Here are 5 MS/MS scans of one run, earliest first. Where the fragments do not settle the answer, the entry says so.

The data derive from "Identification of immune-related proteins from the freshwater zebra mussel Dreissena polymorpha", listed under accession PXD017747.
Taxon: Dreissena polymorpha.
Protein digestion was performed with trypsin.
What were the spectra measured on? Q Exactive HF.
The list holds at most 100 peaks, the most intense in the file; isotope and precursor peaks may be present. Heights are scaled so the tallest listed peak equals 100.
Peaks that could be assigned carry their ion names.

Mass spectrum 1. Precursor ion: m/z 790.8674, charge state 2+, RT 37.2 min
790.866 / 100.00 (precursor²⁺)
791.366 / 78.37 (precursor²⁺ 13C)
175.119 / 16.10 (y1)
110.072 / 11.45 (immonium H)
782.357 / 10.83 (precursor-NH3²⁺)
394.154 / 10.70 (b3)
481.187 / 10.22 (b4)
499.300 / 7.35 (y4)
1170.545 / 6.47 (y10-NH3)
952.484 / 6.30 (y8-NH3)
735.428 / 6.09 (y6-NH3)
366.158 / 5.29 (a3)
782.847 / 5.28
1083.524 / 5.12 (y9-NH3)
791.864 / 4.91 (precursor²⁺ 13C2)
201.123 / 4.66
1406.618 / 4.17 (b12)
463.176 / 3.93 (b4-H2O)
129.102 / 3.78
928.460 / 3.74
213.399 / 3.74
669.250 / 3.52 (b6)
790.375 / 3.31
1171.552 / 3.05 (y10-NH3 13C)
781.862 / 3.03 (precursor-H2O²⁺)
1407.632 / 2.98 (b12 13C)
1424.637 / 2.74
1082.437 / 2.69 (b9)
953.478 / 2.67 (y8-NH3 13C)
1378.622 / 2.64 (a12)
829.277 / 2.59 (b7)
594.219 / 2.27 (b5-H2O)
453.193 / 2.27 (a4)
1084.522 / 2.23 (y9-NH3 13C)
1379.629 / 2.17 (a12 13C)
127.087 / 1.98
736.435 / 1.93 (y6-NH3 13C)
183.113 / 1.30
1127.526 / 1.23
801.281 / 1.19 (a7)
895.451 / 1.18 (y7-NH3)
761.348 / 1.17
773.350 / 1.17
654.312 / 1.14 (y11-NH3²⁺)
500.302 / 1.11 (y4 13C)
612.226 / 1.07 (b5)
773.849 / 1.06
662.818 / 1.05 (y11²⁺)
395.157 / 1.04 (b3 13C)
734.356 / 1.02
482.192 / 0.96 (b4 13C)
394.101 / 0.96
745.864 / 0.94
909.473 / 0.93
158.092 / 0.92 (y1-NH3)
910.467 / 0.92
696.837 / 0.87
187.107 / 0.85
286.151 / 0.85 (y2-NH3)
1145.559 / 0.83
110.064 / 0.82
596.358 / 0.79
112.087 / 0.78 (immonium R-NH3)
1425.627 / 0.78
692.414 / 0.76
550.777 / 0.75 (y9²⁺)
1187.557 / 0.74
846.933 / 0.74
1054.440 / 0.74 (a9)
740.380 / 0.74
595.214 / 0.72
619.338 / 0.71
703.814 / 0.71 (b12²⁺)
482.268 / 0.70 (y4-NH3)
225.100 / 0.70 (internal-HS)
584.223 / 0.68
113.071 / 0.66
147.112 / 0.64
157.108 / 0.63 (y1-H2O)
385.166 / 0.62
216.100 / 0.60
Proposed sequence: C[Pyro-carbamidomethyl]LHSMGC[Carbamidomethyl]PRPVQR
Reliability: 75%

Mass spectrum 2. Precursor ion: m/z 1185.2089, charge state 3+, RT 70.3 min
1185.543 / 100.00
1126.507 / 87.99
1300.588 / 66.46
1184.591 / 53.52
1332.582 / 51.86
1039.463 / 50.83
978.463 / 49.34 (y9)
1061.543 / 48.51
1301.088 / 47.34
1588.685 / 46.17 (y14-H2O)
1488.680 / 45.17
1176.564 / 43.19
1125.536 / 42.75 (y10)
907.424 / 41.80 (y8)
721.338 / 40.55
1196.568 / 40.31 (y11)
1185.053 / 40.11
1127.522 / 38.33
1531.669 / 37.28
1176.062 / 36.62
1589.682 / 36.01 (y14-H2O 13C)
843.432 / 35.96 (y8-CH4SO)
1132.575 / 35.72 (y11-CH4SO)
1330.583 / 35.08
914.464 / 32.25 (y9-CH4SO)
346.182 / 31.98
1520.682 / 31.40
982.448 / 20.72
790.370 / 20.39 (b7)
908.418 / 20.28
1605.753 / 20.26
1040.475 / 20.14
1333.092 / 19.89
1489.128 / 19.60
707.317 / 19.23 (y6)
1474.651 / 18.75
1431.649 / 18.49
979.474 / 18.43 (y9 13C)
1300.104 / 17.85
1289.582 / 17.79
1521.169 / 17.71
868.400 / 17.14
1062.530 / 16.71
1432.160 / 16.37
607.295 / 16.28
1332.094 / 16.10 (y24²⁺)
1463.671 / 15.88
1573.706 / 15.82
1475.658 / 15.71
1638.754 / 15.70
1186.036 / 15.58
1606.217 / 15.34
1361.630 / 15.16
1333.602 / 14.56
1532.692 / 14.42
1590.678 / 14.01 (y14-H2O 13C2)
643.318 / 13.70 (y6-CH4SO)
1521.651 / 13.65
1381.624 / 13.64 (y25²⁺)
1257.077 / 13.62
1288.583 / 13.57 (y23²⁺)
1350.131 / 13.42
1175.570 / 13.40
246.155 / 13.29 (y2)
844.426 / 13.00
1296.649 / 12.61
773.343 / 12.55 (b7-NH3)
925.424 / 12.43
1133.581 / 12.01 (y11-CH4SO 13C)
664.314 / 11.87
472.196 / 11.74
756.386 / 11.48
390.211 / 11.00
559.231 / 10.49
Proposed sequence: NVEGLNYVSPIRNQGSC[Carbamidomethyl]GSC[Carbamidomethyl]YAFASLAM[Oxidation]NEAR as its M+2 isotope
Reliability: 75%
Alternative assignments: NVEGLNYVSPIRN[Deamidated]QGSC[Carbamidomethyl]GSC[Carbamidomethyl]YAFASLAM[Oxidation]NEAR as its M+1 isotope - 5%
The 1 Da shift has two readings: isotope or deamidation.

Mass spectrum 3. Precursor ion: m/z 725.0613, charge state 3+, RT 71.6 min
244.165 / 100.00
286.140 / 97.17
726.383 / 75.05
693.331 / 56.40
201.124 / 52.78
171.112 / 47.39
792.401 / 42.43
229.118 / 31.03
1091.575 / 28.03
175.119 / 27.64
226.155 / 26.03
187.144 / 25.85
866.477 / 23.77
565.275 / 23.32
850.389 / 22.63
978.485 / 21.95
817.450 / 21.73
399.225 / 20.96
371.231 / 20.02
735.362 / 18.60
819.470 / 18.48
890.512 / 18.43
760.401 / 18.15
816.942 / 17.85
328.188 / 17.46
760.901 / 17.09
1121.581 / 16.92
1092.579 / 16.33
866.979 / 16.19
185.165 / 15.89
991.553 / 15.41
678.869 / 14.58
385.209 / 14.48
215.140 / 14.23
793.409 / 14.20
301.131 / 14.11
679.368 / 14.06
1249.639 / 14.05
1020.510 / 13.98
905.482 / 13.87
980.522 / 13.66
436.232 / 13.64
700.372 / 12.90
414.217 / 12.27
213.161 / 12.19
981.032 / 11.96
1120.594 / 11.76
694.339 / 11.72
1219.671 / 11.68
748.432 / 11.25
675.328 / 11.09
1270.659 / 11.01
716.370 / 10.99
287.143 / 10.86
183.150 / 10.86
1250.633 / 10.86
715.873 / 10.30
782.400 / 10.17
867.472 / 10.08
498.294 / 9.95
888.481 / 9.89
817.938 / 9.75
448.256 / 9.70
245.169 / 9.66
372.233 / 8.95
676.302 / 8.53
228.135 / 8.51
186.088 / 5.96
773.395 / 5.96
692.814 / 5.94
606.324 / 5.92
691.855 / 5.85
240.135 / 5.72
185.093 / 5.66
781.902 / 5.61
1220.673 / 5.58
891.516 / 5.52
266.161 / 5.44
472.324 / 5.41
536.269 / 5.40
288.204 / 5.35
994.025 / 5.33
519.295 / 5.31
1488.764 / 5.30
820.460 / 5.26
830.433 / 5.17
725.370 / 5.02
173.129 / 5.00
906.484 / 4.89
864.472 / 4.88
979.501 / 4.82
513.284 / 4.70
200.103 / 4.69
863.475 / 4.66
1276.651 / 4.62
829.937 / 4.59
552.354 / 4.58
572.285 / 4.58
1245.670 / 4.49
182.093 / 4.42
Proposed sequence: no reliable match

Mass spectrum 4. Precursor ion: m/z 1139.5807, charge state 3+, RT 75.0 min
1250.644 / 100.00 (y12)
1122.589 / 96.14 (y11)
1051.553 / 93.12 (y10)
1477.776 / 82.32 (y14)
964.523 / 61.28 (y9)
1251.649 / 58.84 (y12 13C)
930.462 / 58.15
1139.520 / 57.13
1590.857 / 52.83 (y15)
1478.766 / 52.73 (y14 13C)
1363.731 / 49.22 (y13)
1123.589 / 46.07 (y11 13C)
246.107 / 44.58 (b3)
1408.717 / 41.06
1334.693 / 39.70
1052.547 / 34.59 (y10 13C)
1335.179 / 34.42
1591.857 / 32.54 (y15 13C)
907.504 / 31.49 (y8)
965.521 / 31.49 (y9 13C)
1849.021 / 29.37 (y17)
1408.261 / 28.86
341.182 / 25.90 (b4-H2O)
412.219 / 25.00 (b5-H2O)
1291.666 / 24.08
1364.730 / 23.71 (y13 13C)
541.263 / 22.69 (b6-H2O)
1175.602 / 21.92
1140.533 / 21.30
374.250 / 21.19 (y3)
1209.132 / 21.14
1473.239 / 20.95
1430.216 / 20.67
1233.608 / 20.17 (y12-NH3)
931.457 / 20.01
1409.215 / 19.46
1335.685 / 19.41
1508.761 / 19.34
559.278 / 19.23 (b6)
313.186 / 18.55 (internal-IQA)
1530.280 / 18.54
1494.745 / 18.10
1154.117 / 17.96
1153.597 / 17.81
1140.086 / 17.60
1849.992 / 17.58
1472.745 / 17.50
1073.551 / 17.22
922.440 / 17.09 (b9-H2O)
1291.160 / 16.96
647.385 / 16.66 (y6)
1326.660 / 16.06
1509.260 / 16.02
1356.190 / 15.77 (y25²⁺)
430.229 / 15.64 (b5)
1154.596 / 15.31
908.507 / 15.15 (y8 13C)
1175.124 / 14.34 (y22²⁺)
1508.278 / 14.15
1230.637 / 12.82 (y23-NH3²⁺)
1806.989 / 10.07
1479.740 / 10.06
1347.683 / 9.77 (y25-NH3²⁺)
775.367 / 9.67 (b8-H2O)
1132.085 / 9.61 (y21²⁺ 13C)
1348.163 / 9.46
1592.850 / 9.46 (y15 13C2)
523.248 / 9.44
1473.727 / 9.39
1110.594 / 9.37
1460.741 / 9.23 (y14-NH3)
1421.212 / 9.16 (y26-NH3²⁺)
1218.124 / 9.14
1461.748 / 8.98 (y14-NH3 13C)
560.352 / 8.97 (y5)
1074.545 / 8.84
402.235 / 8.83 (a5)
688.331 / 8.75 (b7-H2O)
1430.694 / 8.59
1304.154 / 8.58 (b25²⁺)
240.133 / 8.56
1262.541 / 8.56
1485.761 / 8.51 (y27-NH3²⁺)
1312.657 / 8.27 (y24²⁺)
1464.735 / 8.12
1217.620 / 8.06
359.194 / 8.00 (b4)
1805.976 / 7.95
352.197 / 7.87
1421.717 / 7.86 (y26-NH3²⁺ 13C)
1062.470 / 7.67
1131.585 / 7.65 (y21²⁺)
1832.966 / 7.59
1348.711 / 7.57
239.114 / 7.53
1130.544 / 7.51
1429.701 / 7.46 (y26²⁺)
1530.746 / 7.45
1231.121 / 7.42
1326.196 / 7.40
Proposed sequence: TGSLAEFSFQSGENISK[Carbamyl]LNIQASGPYSSVAKR
Reliability: 85%
Monoisotopic mass: 3415.7008 Da
Protein match: Jacalin-type lectin domain-containing protein (DPMN_032081, A0A9D4M163)
Position in protein: 100-131

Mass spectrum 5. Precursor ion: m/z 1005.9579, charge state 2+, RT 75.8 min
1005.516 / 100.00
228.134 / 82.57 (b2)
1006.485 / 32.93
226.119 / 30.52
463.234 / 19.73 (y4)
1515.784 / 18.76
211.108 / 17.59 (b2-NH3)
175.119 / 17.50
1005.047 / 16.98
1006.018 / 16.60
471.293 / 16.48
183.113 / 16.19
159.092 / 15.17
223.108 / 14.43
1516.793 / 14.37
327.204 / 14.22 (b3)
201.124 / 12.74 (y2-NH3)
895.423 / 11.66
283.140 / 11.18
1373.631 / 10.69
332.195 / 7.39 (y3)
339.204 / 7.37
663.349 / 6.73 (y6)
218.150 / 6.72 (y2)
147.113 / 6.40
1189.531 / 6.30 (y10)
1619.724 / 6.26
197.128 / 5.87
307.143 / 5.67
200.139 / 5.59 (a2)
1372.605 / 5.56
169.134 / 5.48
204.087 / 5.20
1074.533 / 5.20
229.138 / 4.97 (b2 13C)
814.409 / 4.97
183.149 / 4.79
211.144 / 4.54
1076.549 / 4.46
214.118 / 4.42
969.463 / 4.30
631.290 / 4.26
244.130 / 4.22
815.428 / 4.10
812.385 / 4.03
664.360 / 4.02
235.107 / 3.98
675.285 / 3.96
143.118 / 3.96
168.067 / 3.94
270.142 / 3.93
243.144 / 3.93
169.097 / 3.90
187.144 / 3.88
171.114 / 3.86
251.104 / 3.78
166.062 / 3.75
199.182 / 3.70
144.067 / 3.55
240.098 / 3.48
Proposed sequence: INVSYEDFM[Oxidation]TMSIMNKA as its M+1 isotope
Reliability: 90%
Alternative assignments: INVSYEDFMTM[Oxidation]SIMNKA as its M+1 isotope - 10%
The fragments leave the site open.
Monoisotopic mass: 2008.8944 Da
Protein match: EF-hand domain-containing protein (DPMN_069916, A0A9D4BVA5)
Position in protein: 208-224